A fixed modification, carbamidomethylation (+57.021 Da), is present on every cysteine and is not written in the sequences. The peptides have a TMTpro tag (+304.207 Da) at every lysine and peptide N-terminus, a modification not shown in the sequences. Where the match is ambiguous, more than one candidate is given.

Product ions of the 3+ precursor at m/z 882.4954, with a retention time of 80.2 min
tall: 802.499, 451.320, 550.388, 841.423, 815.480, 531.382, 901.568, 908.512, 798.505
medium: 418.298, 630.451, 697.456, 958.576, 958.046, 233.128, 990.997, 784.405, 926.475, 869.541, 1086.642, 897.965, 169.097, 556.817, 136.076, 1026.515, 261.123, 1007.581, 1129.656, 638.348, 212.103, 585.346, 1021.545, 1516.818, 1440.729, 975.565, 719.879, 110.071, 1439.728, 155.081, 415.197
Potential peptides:
* ILVGDVGQTVDDPYATFVK [0.99]
Molecular formula: C109[13C]14H195N23[15N]4O36
Bonds covered: 12 of 18
From protein: Cofilin-1 (CFL1, P23528)
Protein's organism: Homo sapiens
Observed mass: 2644.464 Da
Cleavage: one end was not made by the enzyme
Interpreted peaks: 451.320 is y1, 550.388 is y2, 697.456 is y3, 798.505 is y4, 869.541 is y5, 1129.656 is y7, 418.298 is b1, 531.382 is b2, 630.451 is b3, 802.499 is b5, 901.568 is b6, 1086.642 is b8, 1516.818 is b12, 556.817 is y7-NH3++, 233.128 is internal-PY-CO, 261.123 is internal-PY, 136.076 is immonium Y

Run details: Organism(s): Homo sapiens. Experimental condition: strain: HEC-50B; material: cells; time: 12 days culture; extract: phosphopeptides (Fe-NTA enrichment); mixed conditions: wild type and MAPK14 knockout, 2D monolayer and 3D spheroid; fraction: 1. The sample was digested using trypsin. Data were collected with HCD fragmentation on Orbitrap Exploris 480.